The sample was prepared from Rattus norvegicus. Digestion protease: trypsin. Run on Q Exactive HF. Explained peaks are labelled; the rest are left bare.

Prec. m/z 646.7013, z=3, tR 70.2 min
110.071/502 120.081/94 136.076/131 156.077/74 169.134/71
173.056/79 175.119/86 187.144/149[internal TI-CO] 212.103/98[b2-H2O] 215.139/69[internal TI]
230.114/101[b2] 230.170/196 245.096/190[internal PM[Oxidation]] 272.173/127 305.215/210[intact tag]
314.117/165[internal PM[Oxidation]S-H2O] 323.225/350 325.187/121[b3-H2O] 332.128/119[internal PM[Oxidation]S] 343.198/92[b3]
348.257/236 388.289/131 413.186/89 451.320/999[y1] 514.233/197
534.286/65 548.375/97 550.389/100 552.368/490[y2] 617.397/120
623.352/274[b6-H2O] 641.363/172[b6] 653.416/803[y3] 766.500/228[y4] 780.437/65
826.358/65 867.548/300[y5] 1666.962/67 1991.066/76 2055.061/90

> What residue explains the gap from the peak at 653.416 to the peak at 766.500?
The match is leucine or isoleucine (L/I): gap 113.084, residue mass 113.084.

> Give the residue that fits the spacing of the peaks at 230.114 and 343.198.
The observed gap, 113.084, agrees with the residue mass of leucine or isoleucine (L/I), 113.084.

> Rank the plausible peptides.
QTIIGQPM[Oxidation]SVTITTK[TMTpro] [85%] or QTIIGQP[Oxidation]MSVTITTK[TMTpro] [10%]
Too few site-determining ions to place the modification firmly.

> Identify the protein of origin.
Tripartite motif-containing protein 2 (Trim2, D3ZQG6), residues 337 to 351.